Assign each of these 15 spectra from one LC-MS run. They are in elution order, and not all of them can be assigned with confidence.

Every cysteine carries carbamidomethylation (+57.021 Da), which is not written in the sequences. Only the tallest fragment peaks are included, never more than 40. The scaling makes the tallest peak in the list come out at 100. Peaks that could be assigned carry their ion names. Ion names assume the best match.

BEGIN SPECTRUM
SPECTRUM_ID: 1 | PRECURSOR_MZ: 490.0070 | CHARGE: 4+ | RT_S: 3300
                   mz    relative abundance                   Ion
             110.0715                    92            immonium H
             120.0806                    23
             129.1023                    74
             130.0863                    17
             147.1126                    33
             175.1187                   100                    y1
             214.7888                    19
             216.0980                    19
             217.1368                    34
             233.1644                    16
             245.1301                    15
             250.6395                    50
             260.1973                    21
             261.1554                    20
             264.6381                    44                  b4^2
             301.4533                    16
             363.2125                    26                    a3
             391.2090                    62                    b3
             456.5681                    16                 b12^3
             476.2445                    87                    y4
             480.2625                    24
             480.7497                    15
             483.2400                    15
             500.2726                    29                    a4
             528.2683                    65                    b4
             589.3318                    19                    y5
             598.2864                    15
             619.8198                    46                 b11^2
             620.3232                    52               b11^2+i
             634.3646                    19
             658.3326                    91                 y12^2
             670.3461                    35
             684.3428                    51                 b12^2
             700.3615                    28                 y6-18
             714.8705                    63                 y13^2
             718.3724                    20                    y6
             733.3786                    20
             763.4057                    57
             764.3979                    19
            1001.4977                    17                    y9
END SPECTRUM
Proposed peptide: RYAHLSARPADEISVDR selected as M+1, 0.99
Explained intensity: 61%
Observed mass: 1955.999 Da (M+1 peak)

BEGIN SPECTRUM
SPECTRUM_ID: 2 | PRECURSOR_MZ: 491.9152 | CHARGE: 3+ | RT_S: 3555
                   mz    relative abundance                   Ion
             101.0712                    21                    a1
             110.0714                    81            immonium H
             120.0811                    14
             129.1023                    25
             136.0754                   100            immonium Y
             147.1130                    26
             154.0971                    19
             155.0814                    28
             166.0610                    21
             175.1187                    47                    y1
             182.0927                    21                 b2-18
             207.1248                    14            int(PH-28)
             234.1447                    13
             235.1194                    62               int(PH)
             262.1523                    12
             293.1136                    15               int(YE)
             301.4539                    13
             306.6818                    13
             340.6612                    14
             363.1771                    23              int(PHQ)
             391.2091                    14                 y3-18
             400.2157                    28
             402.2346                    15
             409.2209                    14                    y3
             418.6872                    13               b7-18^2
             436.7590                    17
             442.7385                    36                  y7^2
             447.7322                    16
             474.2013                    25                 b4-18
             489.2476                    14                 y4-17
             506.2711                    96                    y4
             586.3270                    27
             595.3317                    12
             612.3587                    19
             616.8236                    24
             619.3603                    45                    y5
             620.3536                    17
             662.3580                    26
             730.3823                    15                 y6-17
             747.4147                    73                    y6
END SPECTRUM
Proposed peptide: QAYEPHQLPAYR selected as M+1, 0.99
Explained intensity: 65%
Observed mass: 1472.724 Da (M+1 peak)

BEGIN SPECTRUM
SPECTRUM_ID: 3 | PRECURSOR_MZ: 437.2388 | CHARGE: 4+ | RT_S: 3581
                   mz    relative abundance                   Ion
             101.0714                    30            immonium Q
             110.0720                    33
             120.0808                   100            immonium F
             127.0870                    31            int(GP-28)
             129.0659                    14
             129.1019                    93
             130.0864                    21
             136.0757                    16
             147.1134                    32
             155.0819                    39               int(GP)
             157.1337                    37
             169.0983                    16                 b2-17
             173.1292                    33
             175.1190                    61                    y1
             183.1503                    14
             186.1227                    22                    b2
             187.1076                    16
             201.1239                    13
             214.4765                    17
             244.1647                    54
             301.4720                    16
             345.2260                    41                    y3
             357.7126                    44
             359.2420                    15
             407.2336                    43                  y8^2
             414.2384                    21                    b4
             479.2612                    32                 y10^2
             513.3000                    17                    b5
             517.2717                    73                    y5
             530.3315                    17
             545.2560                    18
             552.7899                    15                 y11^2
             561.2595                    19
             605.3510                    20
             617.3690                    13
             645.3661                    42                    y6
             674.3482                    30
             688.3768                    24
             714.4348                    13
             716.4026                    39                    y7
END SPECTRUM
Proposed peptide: GKLDVQFSGPAKGDAVR selected as M+1, 0.99
Explained intensity: 50%
Organism: Sus scrofa
Observed mass: 1744.926 Da (M+1 peak)

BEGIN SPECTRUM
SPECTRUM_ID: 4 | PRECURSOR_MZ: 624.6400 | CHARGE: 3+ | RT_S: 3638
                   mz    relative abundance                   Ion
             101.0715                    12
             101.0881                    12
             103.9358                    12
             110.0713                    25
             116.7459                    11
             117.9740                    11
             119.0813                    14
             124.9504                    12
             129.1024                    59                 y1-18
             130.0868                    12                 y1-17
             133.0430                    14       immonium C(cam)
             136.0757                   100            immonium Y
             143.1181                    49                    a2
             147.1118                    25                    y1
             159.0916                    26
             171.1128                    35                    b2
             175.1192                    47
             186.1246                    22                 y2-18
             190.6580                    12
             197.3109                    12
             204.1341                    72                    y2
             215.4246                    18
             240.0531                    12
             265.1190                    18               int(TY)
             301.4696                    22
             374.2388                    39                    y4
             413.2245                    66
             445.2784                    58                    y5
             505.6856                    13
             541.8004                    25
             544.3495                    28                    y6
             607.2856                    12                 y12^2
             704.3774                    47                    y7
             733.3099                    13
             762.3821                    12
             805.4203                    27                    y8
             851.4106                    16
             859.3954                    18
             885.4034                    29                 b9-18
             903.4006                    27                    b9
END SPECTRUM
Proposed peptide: VASERDSGTYTCVAGIGK selected as M+1, 0.99
Explained intensity: 61%
Observed mass: 1870.898 Da (M+1 peak)

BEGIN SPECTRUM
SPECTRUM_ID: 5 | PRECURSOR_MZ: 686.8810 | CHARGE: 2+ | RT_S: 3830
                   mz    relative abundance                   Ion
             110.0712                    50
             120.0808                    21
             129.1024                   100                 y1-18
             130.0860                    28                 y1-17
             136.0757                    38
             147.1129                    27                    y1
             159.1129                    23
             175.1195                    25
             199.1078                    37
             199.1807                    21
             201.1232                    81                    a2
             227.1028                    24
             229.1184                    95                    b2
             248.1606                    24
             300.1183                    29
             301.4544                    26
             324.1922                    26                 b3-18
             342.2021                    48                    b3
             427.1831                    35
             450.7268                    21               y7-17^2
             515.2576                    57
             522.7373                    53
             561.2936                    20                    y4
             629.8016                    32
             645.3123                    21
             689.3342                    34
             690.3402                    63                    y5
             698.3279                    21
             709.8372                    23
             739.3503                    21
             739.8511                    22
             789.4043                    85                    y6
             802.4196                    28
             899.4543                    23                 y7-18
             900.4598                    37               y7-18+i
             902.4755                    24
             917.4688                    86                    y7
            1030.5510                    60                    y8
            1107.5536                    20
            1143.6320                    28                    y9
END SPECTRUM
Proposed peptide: EVLLQVEEERK selected as M+1, 0.99
Explained intensity: 54%
Observed mass: 1371.747 Da (M+1 peak)

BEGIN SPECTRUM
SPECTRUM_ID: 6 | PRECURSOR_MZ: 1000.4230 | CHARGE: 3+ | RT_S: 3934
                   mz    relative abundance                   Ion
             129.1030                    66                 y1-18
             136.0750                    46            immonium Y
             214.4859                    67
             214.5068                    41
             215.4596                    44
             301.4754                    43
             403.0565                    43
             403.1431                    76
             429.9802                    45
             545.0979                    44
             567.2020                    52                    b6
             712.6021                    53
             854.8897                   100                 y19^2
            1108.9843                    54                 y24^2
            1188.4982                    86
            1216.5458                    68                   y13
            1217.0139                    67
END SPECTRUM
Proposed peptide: SGGN(+0.98)SYGTGGSSYNPGSHGGYGGGSGVGSYQGK selected as M+1, 0.25; or SGGNSYGTGGSSYN(+0.98)PGSHGGYGGGSGVGSYQGK selected as M+1, 0.15; or SGGNSYGTGGSSYNPGSHGGYGGGSGVGSYQGK selected as M+2, 0.15
Observed mass: 2998.247 Da (M+1 peak)

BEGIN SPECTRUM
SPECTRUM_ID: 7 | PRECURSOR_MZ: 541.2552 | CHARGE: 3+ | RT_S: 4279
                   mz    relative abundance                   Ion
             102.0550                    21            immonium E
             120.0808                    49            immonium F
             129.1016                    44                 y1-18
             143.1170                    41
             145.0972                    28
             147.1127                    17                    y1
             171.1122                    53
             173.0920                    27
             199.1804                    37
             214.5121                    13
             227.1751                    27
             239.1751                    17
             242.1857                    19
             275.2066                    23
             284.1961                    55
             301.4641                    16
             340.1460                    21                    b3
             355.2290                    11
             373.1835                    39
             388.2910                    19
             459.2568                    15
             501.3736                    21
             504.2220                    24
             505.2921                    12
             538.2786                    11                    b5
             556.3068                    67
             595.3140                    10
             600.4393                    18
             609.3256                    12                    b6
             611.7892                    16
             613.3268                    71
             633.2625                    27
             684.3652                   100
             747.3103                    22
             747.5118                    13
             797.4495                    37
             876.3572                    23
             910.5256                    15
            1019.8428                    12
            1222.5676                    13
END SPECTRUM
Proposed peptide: AHMVVANTMEDFQK selected as M+1, 0.50
Observed mass: 1620.744 Da (M+1 peak)

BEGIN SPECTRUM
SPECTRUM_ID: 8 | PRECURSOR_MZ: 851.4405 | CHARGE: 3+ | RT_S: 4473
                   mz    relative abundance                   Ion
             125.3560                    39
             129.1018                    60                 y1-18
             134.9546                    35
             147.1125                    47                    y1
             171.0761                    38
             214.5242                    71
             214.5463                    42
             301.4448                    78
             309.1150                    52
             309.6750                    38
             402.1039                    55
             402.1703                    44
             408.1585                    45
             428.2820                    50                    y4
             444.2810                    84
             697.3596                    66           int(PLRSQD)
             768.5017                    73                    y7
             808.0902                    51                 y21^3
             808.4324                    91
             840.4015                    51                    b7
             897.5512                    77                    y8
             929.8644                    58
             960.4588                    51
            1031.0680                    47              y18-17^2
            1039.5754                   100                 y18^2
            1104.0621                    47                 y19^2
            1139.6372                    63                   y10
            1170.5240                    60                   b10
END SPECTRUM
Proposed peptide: ESQEPLRSQDIENQEALRPLAK selected as M+1, 0.90
Explained intensity: 49%
Observed mass: 2551.300 Da (M+1 peak)

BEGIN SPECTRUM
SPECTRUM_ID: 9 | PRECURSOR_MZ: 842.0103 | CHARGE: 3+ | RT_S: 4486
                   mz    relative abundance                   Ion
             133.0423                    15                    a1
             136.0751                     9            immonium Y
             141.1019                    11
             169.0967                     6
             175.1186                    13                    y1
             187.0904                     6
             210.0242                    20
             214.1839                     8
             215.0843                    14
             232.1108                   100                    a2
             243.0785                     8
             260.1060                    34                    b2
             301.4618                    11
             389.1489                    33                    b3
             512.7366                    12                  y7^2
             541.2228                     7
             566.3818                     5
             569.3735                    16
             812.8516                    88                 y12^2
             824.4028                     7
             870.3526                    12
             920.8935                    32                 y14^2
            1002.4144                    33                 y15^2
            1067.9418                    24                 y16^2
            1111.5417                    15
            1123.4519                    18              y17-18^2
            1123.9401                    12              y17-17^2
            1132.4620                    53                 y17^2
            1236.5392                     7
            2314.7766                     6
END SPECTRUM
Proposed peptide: CVEMYTDGQWNDRNCQQYR selected as M+1, 0.90
Explained intensity: 75%
Observed mass: 2523.009 Da (M+1 peak)

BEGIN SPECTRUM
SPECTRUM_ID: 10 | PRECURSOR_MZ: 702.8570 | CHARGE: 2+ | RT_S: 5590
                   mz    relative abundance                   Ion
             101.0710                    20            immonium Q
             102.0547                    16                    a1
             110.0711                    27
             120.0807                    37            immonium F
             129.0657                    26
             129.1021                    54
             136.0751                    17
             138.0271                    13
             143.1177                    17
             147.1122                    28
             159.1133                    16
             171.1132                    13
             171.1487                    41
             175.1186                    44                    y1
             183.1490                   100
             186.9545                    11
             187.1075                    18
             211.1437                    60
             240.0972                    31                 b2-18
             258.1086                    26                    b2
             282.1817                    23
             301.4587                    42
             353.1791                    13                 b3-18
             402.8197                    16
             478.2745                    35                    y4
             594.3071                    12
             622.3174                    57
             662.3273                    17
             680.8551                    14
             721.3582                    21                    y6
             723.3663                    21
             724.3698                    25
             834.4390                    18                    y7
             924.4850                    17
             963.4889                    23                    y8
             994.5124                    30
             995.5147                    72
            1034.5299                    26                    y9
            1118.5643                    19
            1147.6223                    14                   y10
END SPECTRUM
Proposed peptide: EQLAELQN(+0.98)GFVR, 0.98
Explained intensity: 29%
Organism: Sus scrofa
Observed mass: 1403.699 Da

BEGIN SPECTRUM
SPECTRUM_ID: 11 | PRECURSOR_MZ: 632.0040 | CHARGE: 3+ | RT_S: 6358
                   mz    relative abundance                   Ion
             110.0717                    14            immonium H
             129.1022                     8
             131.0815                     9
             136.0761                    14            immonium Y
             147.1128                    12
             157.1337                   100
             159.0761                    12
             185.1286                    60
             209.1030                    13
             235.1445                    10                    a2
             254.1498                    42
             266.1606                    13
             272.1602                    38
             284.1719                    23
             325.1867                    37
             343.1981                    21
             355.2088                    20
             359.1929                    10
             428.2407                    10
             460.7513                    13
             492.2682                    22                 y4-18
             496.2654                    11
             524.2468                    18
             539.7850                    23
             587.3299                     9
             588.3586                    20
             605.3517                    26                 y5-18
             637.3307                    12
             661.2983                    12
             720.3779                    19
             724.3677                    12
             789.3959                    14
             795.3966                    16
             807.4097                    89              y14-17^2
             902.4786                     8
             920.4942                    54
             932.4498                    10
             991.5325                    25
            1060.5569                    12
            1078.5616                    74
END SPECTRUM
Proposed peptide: VYTDVQQVLSHLTHPR selected as M+1, 0.40
Observed mass: 1892.990 Da (M+1 peak)

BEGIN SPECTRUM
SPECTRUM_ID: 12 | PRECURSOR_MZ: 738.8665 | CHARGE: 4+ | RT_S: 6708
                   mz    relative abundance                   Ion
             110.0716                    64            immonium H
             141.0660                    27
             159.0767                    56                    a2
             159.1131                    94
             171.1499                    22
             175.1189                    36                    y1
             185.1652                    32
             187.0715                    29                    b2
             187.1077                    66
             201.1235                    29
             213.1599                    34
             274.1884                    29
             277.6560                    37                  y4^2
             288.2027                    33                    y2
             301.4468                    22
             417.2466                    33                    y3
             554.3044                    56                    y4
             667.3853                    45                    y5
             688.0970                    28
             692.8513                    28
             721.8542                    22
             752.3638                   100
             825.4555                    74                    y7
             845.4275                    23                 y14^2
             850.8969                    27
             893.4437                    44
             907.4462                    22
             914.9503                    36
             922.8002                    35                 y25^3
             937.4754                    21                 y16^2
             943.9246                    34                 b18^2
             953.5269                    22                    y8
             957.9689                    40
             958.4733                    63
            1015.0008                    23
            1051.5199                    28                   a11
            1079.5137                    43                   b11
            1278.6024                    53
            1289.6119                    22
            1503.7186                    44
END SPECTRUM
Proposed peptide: GEP(+15.99)GERGPP(+15.99)GLP(+15.99)AHLDEELQSALHEIR, 0.35
Observed mass: 2951.437 Da

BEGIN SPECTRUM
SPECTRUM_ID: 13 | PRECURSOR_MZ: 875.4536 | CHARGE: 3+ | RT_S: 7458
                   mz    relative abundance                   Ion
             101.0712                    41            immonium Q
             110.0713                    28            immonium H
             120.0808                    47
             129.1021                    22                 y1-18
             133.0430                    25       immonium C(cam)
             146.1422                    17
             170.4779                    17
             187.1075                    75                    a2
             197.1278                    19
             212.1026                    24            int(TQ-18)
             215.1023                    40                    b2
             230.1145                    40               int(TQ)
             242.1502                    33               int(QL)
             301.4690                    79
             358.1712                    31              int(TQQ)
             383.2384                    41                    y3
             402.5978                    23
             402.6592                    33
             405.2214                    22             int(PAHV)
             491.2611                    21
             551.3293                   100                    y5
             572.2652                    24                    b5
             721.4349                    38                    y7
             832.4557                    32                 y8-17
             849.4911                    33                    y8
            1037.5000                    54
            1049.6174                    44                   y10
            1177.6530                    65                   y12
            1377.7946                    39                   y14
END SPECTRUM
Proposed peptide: DVTQQLQTTCASLGASLQGLPAHVK selected as M+1, 0.90
Explained intensity: 72%
Observed mass: 2623.339 Da (M+1 peak)

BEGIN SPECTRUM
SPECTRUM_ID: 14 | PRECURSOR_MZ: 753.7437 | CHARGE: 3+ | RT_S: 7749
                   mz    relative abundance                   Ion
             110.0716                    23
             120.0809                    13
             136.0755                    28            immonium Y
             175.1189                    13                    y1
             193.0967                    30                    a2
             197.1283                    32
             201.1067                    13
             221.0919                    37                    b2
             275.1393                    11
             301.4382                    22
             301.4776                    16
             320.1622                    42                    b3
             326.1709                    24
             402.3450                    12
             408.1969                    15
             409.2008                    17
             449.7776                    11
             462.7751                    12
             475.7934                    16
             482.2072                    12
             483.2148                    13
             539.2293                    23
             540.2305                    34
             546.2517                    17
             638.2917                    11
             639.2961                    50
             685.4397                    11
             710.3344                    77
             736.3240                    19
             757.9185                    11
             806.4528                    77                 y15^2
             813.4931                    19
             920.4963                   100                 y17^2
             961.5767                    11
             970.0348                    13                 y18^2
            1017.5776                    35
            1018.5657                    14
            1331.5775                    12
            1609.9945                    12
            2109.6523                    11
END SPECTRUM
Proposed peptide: GYVVPMPTAGILSCTVALRPR selected as M+1, 0.90
Explained intensity: 35%
Observed mass: 2258.209 Da (M+1 peak)

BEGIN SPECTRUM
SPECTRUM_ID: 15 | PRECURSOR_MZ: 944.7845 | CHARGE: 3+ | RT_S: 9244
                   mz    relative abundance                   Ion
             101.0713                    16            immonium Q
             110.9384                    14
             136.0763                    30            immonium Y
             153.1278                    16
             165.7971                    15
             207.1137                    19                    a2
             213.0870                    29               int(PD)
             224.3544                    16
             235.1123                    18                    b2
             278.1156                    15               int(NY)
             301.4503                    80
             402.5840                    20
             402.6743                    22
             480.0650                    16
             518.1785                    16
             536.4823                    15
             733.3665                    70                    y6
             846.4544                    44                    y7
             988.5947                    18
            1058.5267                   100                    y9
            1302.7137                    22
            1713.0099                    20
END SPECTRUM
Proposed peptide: SFSSTDGDAVNYISSQLPDLPTLCSR selected as M+2, 0.55
Observed mass: 2831.332 Da (M+2 peak)

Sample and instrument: organism=Sus scrofa domesticus. Cleavage enzyme: trypsin. Mass spectrometer: Q Exactive HF. Fragmentation method: HCD.